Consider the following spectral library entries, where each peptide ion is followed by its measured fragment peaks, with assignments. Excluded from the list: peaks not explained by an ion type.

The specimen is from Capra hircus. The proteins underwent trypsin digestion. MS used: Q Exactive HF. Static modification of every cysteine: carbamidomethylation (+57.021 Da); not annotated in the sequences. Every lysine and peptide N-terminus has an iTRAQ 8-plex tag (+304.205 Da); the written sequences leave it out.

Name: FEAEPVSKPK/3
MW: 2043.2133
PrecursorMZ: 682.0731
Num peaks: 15
102.0551 18 imm(E)
305.2088 36 tag ion
424.2798 17 a1
451.3147 30 y1
452.2749 40 b1
548.3661 100 y2
553.3209 17 a2
581.3159 47 b2
632.4114 19 y6^2
652.3585 31 b3
716.4540 10 internal PVSK
753.4028 17 a4
781.3976 64 b4
977.5256 10 b6
1263.8108 11 y6
Estimated confidence: 99%

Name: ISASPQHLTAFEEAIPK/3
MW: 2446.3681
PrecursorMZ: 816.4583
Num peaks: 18
110.0711 100 imm(H)
226.1185 8 internal PQ
251.1504 6 internal HL
305.2098 13 tag ion
418.2929 19 b1
451.3135 19 y1
513.2844 24 b7^2
548.3683 51 y2
569.8309 9 b8^2
576.3621 5 b3
611.3459 11 b9-H2O^2
620.3521 9 b9^2
645.3859 9 b4-H2O
646.8668 8 b10-H2O^2
655.8757 6 b10^2
663.3940 29 b4
860.5067 6 a6
888.5060 50 b6
Estimated confidence: 99%

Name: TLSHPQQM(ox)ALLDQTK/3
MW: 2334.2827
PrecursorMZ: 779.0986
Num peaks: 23
110.0713 100 imm(H)
226.1203 51 internal PQ
305.2104 32 tag ion
354.1778 38 internal PQQ
372.2204 26 b4^2
406.2551 43 b1
451.3139 51 y1
484.7756 52 b6^2
501.2144 19 internal PQQM(ox)
519.3385 47 b2
548.8045 65 b7^2
552.3649 31 y2
588.3621 44 b3-H2O
606.3777 71 b3
622.3209 49 b8^2
657.8395 28 b9^2
663.3944 25 y3-NH3
680.4246 25 y3
715.4374 45 a4
725.4197 54 b4-H2O
743.4338 94 b4
795.4502 31 y4
908.5356 24 y5
Estimated confidence: 99%

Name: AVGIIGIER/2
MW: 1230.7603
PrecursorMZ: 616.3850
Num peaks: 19
112.0868 12 imm(R-NH3)
143.1179 12 internal GI-CO
158.0925 13 y1-NH3
171.1124 15 internal GI
175.1189 100 y1
287.1342 17 y2-NH3
341.2187 25 internal GIIG
348.2501 14 a1
376.2450 93 b1
457.2396 13 y4-NH3
474.2666 21 y4
475.3164 21 b2
532.3345 50 b3
570.3232 13 y5-NH3
587.3527 23 y5
645.4189 34 b4
757.4560 67 y7
815.5245 19 b6
856.5251 62 y8
Estimated confidence: 99%

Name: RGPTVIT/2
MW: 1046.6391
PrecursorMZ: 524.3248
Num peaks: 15
233.1498 10 y2
349.7147 22 b4-H2O^2
358.7197 91 b4^2
399.2488 10 b5-H2O^2
408.2539 55 b5^2
461.3100 12 b1
464.7950 14 b6^2
501.3045 15 b2-NH3
688.4377 20 a4
698.4215 31 b4-H2O
699.4075 21 b4-NH3
716.4328 41 b4
787.5054 100 a5
798.4722 10 b5-NH3
815.5002 56 b5
Estimated confidence: 90%

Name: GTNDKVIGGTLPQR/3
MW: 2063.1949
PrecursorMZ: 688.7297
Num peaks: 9
175.1190 76 y1
362.2293 42 b1
383.2041 63 y3-NH3
400.2293 39 y3
671.3824 23 y6
692.3444 56 b4
728.4067 100 y7
841.4891 94 y8
940.5624 26 y9
Estimated confidence: 90%